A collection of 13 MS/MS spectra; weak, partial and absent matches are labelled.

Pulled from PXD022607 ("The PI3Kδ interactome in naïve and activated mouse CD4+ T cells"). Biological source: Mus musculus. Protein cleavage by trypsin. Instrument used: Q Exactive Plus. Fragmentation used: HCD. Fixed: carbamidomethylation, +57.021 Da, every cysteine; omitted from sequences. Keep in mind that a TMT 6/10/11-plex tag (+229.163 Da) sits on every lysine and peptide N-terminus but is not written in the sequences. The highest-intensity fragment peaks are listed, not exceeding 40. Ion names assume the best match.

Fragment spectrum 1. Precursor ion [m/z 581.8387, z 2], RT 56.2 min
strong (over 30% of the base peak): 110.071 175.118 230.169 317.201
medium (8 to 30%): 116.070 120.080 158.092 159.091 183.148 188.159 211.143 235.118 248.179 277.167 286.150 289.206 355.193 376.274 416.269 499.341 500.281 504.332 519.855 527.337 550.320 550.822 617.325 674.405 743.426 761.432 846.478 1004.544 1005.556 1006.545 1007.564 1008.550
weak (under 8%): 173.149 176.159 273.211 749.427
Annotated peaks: {"120.080": "imm F", "158.092": "y1-NH3", "175.118": "y1", "230.169": "cleaved tag", "286.150": "y2-NH3", "289.206": "a1", "317.201": "b1", "499.341": "a3", "527.337": "b3", "674.405": "b4", "743.426": "b5-H2O", "749.427": "y6", "761.432": "b5", "846.478": "y7"}
Top candidate: SPLFSVQR
Assignment confidence: confident
Molecular formula: C50[13C]4H88N13[15N]O14 | Bonds covered: 6 of 7 | Observed mass: 1161.663 Da

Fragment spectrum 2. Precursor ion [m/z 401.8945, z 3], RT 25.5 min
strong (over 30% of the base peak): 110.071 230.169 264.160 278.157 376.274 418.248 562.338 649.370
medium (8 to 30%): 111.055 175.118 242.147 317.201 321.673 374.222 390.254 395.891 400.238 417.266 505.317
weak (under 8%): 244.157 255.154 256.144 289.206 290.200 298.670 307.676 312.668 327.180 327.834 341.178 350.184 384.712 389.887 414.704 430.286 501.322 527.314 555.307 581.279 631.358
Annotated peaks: {"110.071": "imm H", "230.169": "cleaved tag", "244.157": "y2-H2O++", "278.157": "b3++", "289.206": "a1", "312.668": "b4-H2O++", "317.201": "b1", "321.673": "b4++", "341.178": "b5-H2O++", "350.184": "b5++", "376.274": "y1", "384.712": "y5-H2O++", "390.254": "a2", "395.891": "parent-H2O+++", "400.238": "b2-H2O", "414.704": "b6++", "418.248": "b2", "505.317": "y2", "527.314": "a3", "555.307": "b3", "562.338": "y3", "631.358": "y4-H2O", "649.370": "y4"}
Top candidate: STHSGEK
Assignment confidence: confident
Molecular formula: C45[13C]8H88N12[15N]2O17 | Bonds covered: 6 of 6 | Observed mass: 1202.662 Da

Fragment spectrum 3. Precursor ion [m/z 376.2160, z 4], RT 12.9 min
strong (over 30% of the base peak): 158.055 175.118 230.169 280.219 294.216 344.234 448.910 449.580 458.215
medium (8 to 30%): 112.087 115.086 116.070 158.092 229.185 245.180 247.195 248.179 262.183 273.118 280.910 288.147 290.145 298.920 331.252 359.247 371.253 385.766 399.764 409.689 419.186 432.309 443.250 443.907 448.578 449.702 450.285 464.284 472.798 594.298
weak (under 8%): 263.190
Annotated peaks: {"112.087": "imm R-NH3", "158.092": "y1-NH3", "175.118": "y1", "230.169": "cleaved tag", "273.118": "y2-NH3", "288.147": "y4++", "290.145": "y2", "294.216": "b1++", "371.253": "b3++", "399.764": "b4++", "409.689": "y7++", "419.186": "y3", "443.250": "b8+++", "449.702": "y8-NH3++", "458.215": "y8++", "464.284": "b5++"}
Top candidate: KPGGEREDR
Assignment confidence: confident
Molecular formula: C57[13C]8H110N18[15N]2O20 | Bonds covered: 8 of 8 | Protein match: Nucleolar transcription factor 1 (Ubtf, P25976) | Observed mass: 1500.835 Da

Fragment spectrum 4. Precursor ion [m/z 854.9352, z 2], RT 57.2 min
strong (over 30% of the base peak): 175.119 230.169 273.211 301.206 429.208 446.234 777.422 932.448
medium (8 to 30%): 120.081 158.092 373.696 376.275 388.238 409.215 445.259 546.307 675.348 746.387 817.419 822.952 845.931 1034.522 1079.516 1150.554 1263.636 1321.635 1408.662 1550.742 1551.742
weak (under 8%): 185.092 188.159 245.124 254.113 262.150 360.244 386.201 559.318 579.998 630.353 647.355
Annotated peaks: {"120.081": "imm F", "158.092": "y1-NH3", "175.119": "y1", "185.092": "internal PS", "230.169": "cleaved tag", "245.124": "y2-NH3", "262.150": "y2", "273.211": "a1", "301.206": "b1", "360.244": "a2", "388.238": "b2", "429.208": "y4-NH3", "445.259": "b3", "446.234": "y4", "546.307": "b4", "559.318": "y5", "630.353": "y6", "647.355": "a5", "675.348": "b5", "746.387": "b6", "777.422": "y7", "817.419": "b7", "845.931": "parent-H2O++", "932.448": "b8", "1034.522": "y10", "1079.516": "b9", "1150.554": "b10", "1263.636": "b11", "1321.635": "y13", "1408.662": "y14"}
Top candidate: ASGTEAADFALPSSR
Assignment confidence: confident
Molecular formula: C70[13C]4H118N19[15N]O26 | Bonds covered: 13 of 14 | Observed mass: 1707.856 Da

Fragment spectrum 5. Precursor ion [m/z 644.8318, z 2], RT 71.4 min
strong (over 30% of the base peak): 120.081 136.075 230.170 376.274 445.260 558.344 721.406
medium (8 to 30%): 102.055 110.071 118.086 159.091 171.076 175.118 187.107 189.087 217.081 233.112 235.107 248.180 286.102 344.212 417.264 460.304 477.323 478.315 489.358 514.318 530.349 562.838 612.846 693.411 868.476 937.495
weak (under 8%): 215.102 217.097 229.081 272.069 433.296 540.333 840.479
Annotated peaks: {"118.086": "y1", "120.081": "imm F", "136.075": "imm Y", "171.076": "internal ST-H2O", "189.087": "internal ST", "215.102": "y2-H2O", "217.081": "internal TD", "217.097": "internal FS-H2O", "230.170": "cleaved tag", "233.112": "y2", "235.107": "internal FS", "344.212": "b1", "417.264": "a2", "445.260": "b2", "530.349": "a3", "540.333": "b3-H2O", "558.344": "b3", "693.411": "a4", "721.406": "b4", "840.479": "a5", "868.476": "b5", "937.495": "b6-H2O"}
Top candidate: NTLYFSTDV
Assignment confidence: confident
Molecular formula: C56[13C]4H90N11[15N]O19 | Bonds covered: 7 of 8 | Protein match: Active breakpoint cluster region-related protein (Abr, Q5SSL4) | Observed mass: 1287.649 Da

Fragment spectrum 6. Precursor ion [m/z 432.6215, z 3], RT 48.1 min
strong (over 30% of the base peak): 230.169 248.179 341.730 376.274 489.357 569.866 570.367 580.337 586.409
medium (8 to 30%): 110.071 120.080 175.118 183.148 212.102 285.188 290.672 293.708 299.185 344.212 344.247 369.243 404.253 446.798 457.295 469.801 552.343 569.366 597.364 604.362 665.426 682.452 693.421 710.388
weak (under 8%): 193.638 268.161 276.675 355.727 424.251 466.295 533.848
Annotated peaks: {"193.638": "b1++", "230.169": "cleaved tag", "290.672": "b3-NH3++", "293.708": "y3++", "299.185": "b3++", "355.727": "b4++", "376.274": "y1", "404.253": "b5++", "466.295": "b2-NH3", "489.357": "y2", "569.366": "a3", "580.337": "b3-NH3", "586.409": "y3", "597.364": "b3", "693.421": "b4-NH3"}
Top candidate: RPNLPLK
Assignment confidence: leaning
Observed mass: 1294.843 Da

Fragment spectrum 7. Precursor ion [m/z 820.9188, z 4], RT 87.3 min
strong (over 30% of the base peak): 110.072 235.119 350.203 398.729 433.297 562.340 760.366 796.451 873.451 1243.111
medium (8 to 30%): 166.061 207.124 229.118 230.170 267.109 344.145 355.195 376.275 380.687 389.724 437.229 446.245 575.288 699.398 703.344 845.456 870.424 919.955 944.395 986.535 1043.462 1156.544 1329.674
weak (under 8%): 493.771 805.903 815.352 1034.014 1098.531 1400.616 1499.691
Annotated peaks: {"110.072": "imm H", "207.124": "internal PH-CO", "229.118": "internal VE", "230.170": "cleaved tag", "235.119": "internal PH", "267.109": "internal HE", "344.145": "internal VED", "350.203": "y4++", "376.275": "y1", "389.724": "y5-H2O++", "398.729": "y5++", "433.297": "y2", "446.245": "b2", "562.340": "y3", "575.288": "b3", "699.398": "y4", "703.344": "b4", "760.366": "b5", "796.451": "y5", "805.903": "y12++", "845.456": "a6", "870.424": "y13++", "873.451": "b6", "919.955": "y14++", "986.535": "b7", "1034.014": "y16++", "1098.531": "y17++", "1243.111": "b20++", "1329.674": "b10"}
Top candidate: TDEQGLIVEDLVEEVGREEDPHEGK
Assignment confidence: confident
Molecular formula: C134[13C]8H228N34[15N]2O52 | Bonds covered: 17 of 24 | Protein match: Ras GTPase-activating protein 1 (Rasa1, E9PYG6) | Observed mass: 3279.646 Da

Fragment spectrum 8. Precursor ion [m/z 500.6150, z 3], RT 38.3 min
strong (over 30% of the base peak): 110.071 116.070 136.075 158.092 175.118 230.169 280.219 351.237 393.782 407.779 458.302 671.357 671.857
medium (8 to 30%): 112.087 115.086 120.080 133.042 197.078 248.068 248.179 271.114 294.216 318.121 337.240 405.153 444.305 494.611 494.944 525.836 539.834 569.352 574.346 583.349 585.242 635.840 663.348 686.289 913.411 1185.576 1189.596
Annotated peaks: {"112.087": "imm R-NH3", "133.042": "imm C(cam)", "136.075": "imm Y", "158.092": "y1-NH3", "175.118": "y1", "230.169": "cleaved tag", "248.068": "internal SC", "294.216": "b1++", "318.121": "y2-NH3", "351.237": "b2++", "405.153": "y3-NH3", "407.779": "b3++", "458.302": "b4++", "494.611": "parent-H2O+++", "494.944": "parent-NH3+++", "539.834": "b5++", "574.346": "b6-H2O++", "583.349": "b6++", "585.242": "y4", "686.289": "y5", "913.411": "y7"}
Top candidate: KNLTYSCR
Assignment confidence: confident
Molecular formula: C59[13C]8H112N16[15N]2O18S | Bonds covered: 7 of 7 | Protein match: Nuclear receptor subfamily 2 group C member 2 (Nr2c2, P49117) | Observed mass: 1498.823 Da

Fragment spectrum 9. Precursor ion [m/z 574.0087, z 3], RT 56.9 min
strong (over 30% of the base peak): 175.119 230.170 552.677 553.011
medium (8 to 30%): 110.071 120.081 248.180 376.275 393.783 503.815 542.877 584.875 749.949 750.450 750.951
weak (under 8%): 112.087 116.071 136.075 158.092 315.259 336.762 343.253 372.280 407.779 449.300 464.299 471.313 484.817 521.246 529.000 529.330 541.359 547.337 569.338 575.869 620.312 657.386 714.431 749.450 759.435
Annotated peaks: {"112.087": "imm R-NH3", "158.092": "y1-NH3", "175.119": "y1", "230.170": "cleaved tag", "315.259": "a1", "343.253": "b1", "407.779": "b3++", "552.677": "parent-CH4SO+++", "553.011": "parent-CH4SO+++ 13C", "759.435": "y7"}
Top candidate: LKNM[+15.9949]ALSIAER
Assignment confidence: fairly confident
Molecular formula: C69[13C]8H136N18[15N]2O21S | Bonds covered: 4 of 10 | Protein match: Nuclear pore complex protein Nup93 (Nup93, Q8BJ71) | Observed mass: 1719.004 Da

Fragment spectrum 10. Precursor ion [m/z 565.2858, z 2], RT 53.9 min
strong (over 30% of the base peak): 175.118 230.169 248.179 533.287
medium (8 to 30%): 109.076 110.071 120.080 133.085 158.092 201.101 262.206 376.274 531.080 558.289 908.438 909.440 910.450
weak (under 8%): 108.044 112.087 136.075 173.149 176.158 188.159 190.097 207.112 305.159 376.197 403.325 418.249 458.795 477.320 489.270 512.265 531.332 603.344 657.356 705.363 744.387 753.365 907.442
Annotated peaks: {"112.087": "imm R-NH3", "120.080": "imm F", "158.092": "y1-NH3", "175.118": "y1", "230.169": "cleaved tag", "305.159": "y2-NH3", "533.287": "parent-CH4SO++", "558.289": "b4-CH4SO", "657.356": "b5-CH4SO", "744.387": "b6-CH4SO", "753.365": "y7"}
Top candidate: M[+15.9949]GGMVSFR
Assignment confidence: fairly confident
Not ruled out: MGGM[+15.9949]VSFR, doubtful
Molecular formula: C45[13C]4H81N12[15N]O13S2 | Bonds covered: 2 of 7 | Protein match: Acetyl-CoA carboxylase 1 (Acaca, Q5SWU9) | Observed mass: 1128.557 Da

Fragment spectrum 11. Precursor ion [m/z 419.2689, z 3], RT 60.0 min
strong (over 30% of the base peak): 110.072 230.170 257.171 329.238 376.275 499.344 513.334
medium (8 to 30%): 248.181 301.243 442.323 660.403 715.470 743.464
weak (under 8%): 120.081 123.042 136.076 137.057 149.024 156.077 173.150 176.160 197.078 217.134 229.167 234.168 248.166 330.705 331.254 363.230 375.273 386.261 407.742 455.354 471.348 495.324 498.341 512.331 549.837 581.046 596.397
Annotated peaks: {"110.072": "imm H", "120.081": "imm F", "230.170": "cleaved tag", "257.171": "y2++", "301.243": "a1", "329.238": "b1", "330.705": "y3++", "376.275": "y1", "407.742": "y5++", "442.323": "b2", "471.348": "a3", "495.324": "y2-H2O", "499.344": "b3", "513.334": "y2", "596.397": "b4", "660.403": "y3", "715.470": "a5", "743.464": "b5"}
Top candidate: VLGPFHK
Assignment confidence: confident
Molecular formula: C55[13C]8H100N12[15N]2O12 | Bonds covered: 6 of 6 | Protein match: Structural maintenance of chromosomes protein 4 (Smc4, Q8CG47) | Observed mass: 1254.785 Da

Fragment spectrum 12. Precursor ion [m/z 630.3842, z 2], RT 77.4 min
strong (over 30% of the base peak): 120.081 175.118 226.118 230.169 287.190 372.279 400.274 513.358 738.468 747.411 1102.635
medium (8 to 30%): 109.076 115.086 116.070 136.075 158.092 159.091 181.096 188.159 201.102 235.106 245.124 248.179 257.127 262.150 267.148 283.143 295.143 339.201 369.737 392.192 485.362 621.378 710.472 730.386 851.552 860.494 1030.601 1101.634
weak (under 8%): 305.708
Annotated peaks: {"120.081": "imm F", "158.092": "y1-NH3", "175.118": "y1", "226.118": "internal PQ", "230.169": "cleaved tag", "235.106": "internal FS", "245.124": "y2-NH3", "262.150": "y2", "287.190": "b1", "339.201": "internal IPQ", "372.279": "a2", "392.192": "y3-NH3", "400.274": "b2", "485.362": "a3", "513.358": "b3", "621.378": "parent-H2O++", "710.472": "a5", "730.386": "y6-NH3", "738.468": "b5", "747.411": "y6", "851.552": "b6", "860.494": "y7"}
Top candidate: GIIPQLFSR
Assignment confidence: confident
Molecular formula: C56[13C]4H99N14[15N]O14 | Bonds covered: 7 of 8 | Protein match: Serine/threonine-protein kinase SMG1 (Smg1, Q8BKX6) | Observed mass: 1258.754 Da

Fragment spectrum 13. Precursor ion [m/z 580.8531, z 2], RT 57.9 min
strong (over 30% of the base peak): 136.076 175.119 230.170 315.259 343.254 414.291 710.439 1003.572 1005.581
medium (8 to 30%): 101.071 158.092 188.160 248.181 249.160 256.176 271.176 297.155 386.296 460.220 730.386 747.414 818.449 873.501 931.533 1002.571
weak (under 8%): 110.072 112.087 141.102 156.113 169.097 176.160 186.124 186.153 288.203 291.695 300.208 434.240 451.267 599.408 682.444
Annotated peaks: {"101.071": "imm Q", "112.087": "imm R-NH3", "136.076": "imm Y", "141.102": "internal AP-CO", "158.092": "y1-NH3", "169.097": "internal AP", "175.119": "y1", "230.170": "cleaved tag", "271.176": "y2-NH3", "288.203": "y2", "297.155": "internal PAQ", "315.259": "a1", "343.254": "b1", "386.296": "a2", "414.291": "b2", "434.240": "y3-NH3", "451.267": "y3", "460.220": "internal PAQY", "682.444": "a5", "710.439": "b5", "730.386": "y6-NH3", "747.414": "y6", "818.449": "y7", "873.501": "b6"}
Top candidate: LAPAQYIR
Assignment confidence: confident
Molecular formula: C51[13C]4H90N13[15N]O13 | Bonds covered: 5 of 7 | Protein match: SNW domain-containing protein 1 (Snw1, Q9CSN1) | Observed mass: 1159.692 Da